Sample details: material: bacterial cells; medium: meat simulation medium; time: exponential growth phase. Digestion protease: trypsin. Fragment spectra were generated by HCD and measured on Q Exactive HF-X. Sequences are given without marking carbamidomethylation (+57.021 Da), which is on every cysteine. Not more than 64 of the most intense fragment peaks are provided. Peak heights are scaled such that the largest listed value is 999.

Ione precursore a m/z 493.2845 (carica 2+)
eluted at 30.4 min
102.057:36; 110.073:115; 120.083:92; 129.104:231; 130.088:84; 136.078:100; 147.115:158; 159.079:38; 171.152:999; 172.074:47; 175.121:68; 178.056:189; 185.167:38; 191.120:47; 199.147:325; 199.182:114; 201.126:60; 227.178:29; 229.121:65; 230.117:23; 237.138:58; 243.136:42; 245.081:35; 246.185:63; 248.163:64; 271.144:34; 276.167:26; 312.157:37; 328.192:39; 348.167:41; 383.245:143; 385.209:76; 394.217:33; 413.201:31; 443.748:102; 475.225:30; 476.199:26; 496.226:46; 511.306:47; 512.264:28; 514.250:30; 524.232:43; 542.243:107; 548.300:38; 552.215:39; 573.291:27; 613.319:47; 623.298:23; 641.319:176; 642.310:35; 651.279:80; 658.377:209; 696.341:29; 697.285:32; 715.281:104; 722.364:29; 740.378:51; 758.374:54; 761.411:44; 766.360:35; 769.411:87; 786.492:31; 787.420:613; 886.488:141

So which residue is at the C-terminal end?
Residue: lysine (K).

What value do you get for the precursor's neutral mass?
Multiplying (m/z − 1.00728) by 2 gives a neutral mass of 984.554 Da.

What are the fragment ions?
147.115 (y1) | 246.185 (y2) | 383.245 (y3) | 511.306 (y4) | 658.377 (y5) | 787.420 (y6) | 394.217 (y6(2+)) | 886.488 (y7) | 443.748 (y7(2+)) | 199.147 (b2) | 328.192 (b3) | 740.378 (b6) | 129.104 (y1-18) | 130.088 (y1-17) | 769.411 (y6-18) | 385.209 (y6-18(2+)) | 171.152 (a2) | 201.126 (VE-28 internal) | 229.121 (VE internal) | 237.138 (HV internal) | 413.201 (FQH internal) | 542.243 (EFQH internal) | 102.057 (immonium E) | 110.073 (immonium H) | 120.083 (immonium F)

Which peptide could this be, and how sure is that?
1. VVEFQHVK 99%

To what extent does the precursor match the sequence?
Referenced to the computed m/z of 493.2769, the error is +15.4 ppm.

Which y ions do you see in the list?
y1, y2, y3, y4, y5, y6 and y7.

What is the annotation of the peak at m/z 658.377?
At m/z 658.377 the ion is y5, which denotes the last 5 residues (FQHVK), charge 1+.

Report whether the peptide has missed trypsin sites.
None.